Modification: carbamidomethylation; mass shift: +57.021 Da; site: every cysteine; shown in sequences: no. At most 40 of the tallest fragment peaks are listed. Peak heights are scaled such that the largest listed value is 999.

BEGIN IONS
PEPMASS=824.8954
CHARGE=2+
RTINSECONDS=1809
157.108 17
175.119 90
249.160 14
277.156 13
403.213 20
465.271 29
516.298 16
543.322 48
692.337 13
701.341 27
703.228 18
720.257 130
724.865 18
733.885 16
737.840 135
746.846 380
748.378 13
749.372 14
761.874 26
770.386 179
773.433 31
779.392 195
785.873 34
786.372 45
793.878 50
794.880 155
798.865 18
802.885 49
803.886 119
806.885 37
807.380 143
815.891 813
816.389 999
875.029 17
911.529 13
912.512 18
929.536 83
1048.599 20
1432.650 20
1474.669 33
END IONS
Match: RCCQDGVTRLPMR [0.99]
PTMs: only the fixed ones | Monoisotopic mass: 1647.7756 Da | Precursor error: +0.4 ppm | Bonds covered: 5 of 12 | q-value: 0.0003 | Neutral mass: 1647.776 Da | Order not shown by the fragments: C2-D5, G6-R9, P11-M12
Assignments:
* 175.119 = y1
* 403.213 = y3
* 516.298 = y4
* 929.536 = y8
* 465.271 = y8²⁺
* 746.846 = y12²⁺
* 720.257 = b5
* 1474.669 = b12
* 737.840 = b12²⁺
* 157.108 = y1-H2O
* 911.529 = y8-H2O
* 912.512 = y8-NH3
* 703.228 = b5-NH3
* 815.891 = prec-H2O²⁺
* 816.389 = prec-NH3²⁺

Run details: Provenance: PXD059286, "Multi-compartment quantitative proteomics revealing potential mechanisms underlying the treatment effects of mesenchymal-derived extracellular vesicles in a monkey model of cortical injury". The biological material was derived from Macaca mulatta. Conditions of this sample: material: depleted plasma; health: cortical injury of primary motor cortex; time: 14 days after injury (before second infusion). Digestion: trypsin. Instrument: Orbitrap Fusion Lumos; fragmentation: HCD.